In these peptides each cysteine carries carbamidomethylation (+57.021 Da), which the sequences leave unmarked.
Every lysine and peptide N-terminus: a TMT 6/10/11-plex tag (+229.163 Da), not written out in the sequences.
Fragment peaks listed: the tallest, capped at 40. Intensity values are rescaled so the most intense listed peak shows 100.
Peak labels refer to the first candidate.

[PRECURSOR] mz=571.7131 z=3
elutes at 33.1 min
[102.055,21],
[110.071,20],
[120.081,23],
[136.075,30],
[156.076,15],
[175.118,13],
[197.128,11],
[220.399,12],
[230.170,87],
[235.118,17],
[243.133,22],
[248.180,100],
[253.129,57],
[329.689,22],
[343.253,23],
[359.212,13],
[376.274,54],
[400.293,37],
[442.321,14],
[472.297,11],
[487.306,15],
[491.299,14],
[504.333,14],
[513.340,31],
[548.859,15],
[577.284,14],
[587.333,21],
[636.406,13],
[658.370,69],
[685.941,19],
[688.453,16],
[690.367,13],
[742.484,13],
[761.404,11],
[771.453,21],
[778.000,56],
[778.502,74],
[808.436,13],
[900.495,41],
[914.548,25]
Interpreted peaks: 102.055 is imm. E | 230.170 is tag ion | 343.253 is b1 | 376.274 is y1 | 400.293 is b3²⁺ | 442.321 is b2 | 487.306 is y2-NH3 | 504.333 is y2 | 513.340 is b5²⁺ | 548.859 is b6²⁺ | 636.406 is y7²⁺ | 685.941 is y8²⁺ | 688.453 is y4 | 914.548 is y6
Candidate: LVKPEALQK (confident, 99%)
Calculated mass: 1712.1169 Da
Mass error: +0.3 ppm
Intensity explained: 35%
Backbone bonds with an ion: 7 of 8
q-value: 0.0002
From protein: uroporphyrinogen-III C-methyltransferase (cobA, A0ABX6NLR4)
Residues whose order the peaks leave open: P4-E5

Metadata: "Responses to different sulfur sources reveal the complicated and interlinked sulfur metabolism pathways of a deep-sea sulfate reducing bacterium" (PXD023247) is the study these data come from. The sample under study is from Oceanidesulfovibrio marinus. Sample conditions: run type: fraction series; strain: CS1; material: cells. The digest was prepared with trypsin. Measured on Q Exactive Plus (HCD).